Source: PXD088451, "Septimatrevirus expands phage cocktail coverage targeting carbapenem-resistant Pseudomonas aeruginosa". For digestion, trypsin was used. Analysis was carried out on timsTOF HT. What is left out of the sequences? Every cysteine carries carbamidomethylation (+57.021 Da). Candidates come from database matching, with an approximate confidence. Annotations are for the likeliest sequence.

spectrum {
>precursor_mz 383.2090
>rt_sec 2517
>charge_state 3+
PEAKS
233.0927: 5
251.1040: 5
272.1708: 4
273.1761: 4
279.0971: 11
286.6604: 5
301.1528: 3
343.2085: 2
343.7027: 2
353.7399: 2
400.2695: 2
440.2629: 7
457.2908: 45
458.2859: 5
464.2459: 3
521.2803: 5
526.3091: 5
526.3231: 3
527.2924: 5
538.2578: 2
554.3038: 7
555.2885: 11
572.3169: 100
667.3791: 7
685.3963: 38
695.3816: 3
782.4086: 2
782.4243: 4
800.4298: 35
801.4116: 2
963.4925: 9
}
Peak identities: 272.1708: y2 +PR, 400.2695: y3 +K, 457.2908: y4 +G, 572.3169: y5 +N[+0.9840], 286.6604: y5^2, 685.3963: y6 +L, 343.2085: y6^2, 800.4298: y7 +D, 963.4925: y8 +Y, 440.2629: y4-NH3, 555.2885: y5-NH3, 782.4086: y7-H2O, 251.1040: internal YD-CO, 279.0971: internal YD, 301.1528: internal N[+0.9840]GK
Proposed peptides:
- ALYDLN[+0.9840]GKPR (99%)
Modifications: deamidation on N6; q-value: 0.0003; Precursor neutral mass: 1146.605 Da; Residues the ladder does not order: A1-L2, P9-R10